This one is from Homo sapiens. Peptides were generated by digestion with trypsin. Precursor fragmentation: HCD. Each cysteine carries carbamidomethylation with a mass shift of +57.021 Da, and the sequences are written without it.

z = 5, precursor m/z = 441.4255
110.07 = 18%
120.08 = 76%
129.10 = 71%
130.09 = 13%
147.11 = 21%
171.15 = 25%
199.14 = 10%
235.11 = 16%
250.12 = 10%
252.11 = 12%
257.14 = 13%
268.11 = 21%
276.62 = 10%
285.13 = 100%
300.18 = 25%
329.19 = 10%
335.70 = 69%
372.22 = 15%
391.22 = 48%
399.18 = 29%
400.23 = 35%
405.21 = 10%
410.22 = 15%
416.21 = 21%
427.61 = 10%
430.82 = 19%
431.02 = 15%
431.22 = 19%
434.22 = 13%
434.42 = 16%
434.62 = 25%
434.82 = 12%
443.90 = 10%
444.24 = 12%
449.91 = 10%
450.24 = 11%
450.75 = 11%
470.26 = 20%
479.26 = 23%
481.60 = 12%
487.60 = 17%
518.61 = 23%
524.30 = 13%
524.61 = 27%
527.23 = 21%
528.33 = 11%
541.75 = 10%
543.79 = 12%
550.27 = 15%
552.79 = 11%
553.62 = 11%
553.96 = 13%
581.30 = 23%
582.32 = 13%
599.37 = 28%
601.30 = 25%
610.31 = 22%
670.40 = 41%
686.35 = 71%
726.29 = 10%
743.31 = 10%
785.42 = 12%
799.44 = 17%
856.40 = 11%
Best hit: FHNQSELKDFGTEAARPQK
Confidence in the match: 0.99
Molecular formula: C96H147N29O31
Explained intensity: 64%
Backbone bonds with an ion: 15 of 18
Species: Homo sapiens
Neutral mass: 2202.091 Da
Ion assignments: 147.11 -> y1 | 372.22 -> y3 | 528.33 -> y4 | 599.37 -> y5 | 300.18 -> y5++ | 670.40 -> y6 | 335.70 -> y6++ | 799.44 -> y7 | 400.23 -> y7++ | 450.75 -> y8++ | 479.26 -> y9++ | 552.79 -> y10++ | 610.31 -> y11++ | 449.91 -> y12+++ | 487.60 -> y13+++ | 285.13 -> b2 | 399.18 -> b3 | 527.23 -> b4 | 743.31 -> b6 | 856.40 -> b7 | 550.27 -> b9++ | 416.21 -> b10+++ | 129.10 -> y1-H2O | 130.09 -> y1-NH3 | 391.22 -> y7-H2O++ | 470.26 -> y9-H2O++ | 543.79 -> y10-H2O++ | 601.30 -> y11-H2O++ | 726.29 -> b6-NH3 | 541.75 -> b9-NH3++ | 257.14 -> a2 | 252.11 -> int. HN | 110.07 -> imm(H) | 120.08 -> imm(F) | 450.24 -> y12+++ M+1